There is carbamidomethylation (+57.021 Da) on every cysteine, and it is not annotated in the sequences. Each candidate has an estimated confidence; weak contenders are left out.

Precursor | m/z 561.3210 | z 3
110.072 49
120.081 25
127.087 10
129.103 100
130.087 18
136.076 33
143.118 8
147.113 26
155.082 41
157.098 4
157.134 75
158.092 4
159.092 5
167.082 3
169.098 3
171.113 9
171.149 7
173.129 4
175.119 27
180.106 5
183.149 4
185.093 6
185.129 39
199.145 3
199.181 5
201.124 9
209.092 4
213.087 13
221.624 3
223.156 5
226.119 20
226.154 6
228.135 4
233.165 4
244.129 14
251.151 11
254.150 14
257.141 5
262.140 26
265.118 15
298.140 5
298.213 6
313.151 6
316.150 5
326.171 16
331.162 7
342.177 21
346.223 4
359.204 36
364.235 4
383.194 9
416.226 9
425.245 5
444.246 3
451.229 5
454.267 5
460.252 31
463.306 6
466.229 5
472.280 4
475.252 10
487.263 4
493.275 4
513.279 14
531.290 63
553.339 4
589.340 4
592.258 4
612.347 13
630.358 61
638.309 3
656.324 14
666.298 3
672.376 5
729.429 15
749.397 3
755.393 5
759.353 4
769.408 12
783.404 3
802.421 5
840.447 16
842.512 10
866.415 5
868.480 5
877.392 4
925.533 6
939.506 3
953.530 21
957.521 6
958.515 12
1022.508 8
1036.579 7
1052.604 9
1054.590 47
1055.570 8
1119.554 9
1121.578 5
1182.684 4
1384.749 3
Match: ALLSDKPDIVVATPSR
ID confidence: very high
Could also be: -
PTMs: none
Mass error: +0.1 ppm
Backbone bonds with an ion: 11 of 15
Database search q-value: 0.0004
Precursor neutral mass: 1680.941 Da
Matched peaks: 175.119 = y1; 359.204 = y3; 180.106 = y3++; 460.252 = y4; 531.290 = y5; 630.358 = y6; 729.429 = y7; 842.512 = y8; 1054.590 = y10; 1182.684 = y11; 1384.749 = y13; 185.129 = b2; 298.213 = b3; 840.447 = b8; 953.530 = b9; 1052.604 = b10; 158.092 = y1-NH3; 342.177 = y3-NH3; 221.624 = y4-H2O++; 513.279 = y5-H2O; 257.141 = y5-H2O++; 612.347 = y6-H2O; 1036.579 = y10-H2O; 157.134 = a2; 925.533 = a9; 143.118 = internal VA-CO; 157.098 = internal PS-CO; 167.082 = internal PS-H2O; 171.113 = internal VA; 171.149 = internal VV-CO; 173.129 = internal LS-CO; 185.093 = internal PS; 199.145 = internal VV; 201.124 = internal LS; 213.087 = internal PD; 226.154 = internal KP; 244.129 = internal DK; 298.140 = internal LSD-H2O; 313.151 = internal SDK-H2O; 316.150 = internal LSD; 326.171 = internal PDI; 331.162 = internal SDK; 444.246 = internal LSDK; 454.267 = internal KPDI

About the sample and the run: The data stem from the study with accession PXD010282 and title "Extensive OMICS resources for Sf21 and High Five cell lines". The study's record names Spodoptera frugiperda and Trichoplusia ni. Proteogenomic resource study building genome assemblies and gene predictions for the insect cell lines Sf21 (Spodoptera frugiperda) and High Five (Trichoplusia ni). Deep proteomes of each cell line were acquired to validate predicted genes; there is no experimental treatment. Sample conditions: strain: Sf21; material: cells; extract: tryptic peptides, high pH reversed-phase prefractionated; method: MaxQuant Andromeda peak list, HCD FTMS. Digested with trypsin. Where isotope peaks gave a fragment's charge, it was converted to its singly charged m/z.